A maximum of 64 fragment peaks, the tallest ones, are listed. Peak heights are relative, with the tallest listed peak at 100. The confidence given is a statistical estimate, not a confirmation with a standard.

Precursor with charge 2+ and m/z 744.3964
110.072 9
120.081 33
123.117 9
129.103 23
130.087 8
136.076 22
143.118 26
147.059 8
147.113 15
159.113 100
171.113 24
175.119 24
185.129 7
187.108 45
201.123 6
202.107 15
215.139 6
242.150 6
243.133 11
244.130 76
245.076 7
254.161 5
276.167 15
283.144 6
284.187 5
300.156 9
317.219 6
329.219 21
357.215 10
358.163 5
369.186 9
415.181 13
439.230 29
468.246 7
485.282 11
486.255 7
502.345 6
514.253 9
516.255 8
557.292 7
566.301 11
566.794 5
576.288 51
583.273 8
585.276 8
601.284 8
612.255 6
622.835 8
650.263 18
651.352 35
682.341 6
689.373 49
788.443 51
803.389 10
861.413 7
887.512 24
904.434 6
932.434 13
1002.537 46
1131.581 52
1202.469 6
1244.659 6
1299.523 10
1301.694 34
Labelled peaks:
ion	m/z
y(1) +R	175.119
y(2) +T	276.167
y(3) +Y	439.230
y(4) +H	576.288
y(5) +L	689.373
y(6) +V	788.443
y(7) +V	887.512
y(8) +D	1002.537
y(9) +E	1131.581
y(10) +L	1244.659
y(10)++	622.835
y(11) +G	1301.694
y(11)++	651.352
b(2) +SV	187.108
b(3) +G	244.130
b(4) +L	357.215
b(5) +E	486.255
b(6) +D	601.284
y(9)-H2O++	557.292
b(5)-H2O	468.246
b(6)-H2O	583.273
b(7)-H2O	682.341
a(2)	159.113
a(4)	329.219
internal GL-CO	143.118
internal GL	171.113
internal LE-CO	215.139
internal LE	243.133
internal ED	245.076
internal GLE	300.156
internal LED	358.163
internal GLED	415.181
imm. H	110.072
imm. Y	136.076
Call: SVGLEDVVLHYTR, 0.99
Calculated monoisotopic mass: 1486.7780 Da
Precursor mass error: +0.2 ppm
Explained intensity: 74%
Bond coverage: 11 of 12
Protein: Fe2OG dioxygenase domain-containing protein (Esi_0148_0058, D8LFE8)
Position in protein: 54-66
Taxon: Ectocarpus siliculosus
Order not shown by the fragments: S1-V2

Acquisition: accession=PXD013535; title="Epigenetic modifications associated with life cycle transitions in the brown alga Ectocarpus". Source organism: Ectocarpus siliculosus. Conditions of this sample: strain: Ec32; material: histones from isolated nuclei; extract: acid-extracted histones, SDS-PAGE gel band, protease digest. Digestion enzyme: trypsin. Which instrument and fragmentation? Q Exactive HF-X and HCD.